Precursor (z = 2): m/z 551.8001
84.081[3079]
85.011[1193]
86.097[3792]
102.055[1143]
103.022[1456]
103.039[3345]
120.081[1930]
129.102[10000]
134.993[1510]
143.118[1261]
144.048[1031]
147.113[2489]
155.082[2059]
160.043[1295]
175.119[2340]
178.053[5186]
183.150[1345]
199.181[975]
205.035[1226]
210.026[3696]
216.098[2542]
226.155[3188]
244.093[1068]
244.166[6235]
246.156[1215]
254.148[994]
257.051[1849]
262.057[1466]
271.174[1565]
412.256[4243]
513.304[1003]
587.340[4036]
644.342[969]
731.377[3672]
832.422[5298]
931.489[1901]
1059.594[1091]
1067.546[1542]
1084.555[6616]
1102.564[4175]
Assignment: [+43.0058]-KVTSMTPAPK 80%; else K[+43.0058]VTSMTPAPK 10%
Positional isomers that this scan does not fully resolve.
Organism: Saccharomyces cerevisiae
Interpreted peaks (top candidate):
147.113: y1
244.166: y2
412.256: y4
513.304: y5
644.342: y6
731.377: y7
832.422: y8
931.489: y9
271.174: b2
129.102: y1-H2O
226.155: y2-H2O
254.148: b2-NH3
84.081: imm K-NH3

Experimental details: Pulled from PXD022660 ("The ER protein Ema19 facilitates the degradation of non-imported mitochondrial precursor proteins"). Species in the dataset: Chlamydomonas reinhardtii and Saccharomyces cerevisiae. Experimental condition: material: cell lysate; medium: full medium with 2% glucose; extract: GFP-Trap co-immunoprecipitation, on-bead tryptic digest. The enzyme used for digestion was trypsin. Recorded on Q Exactive HF. Note that fragments of known charge are reported as if singly charged.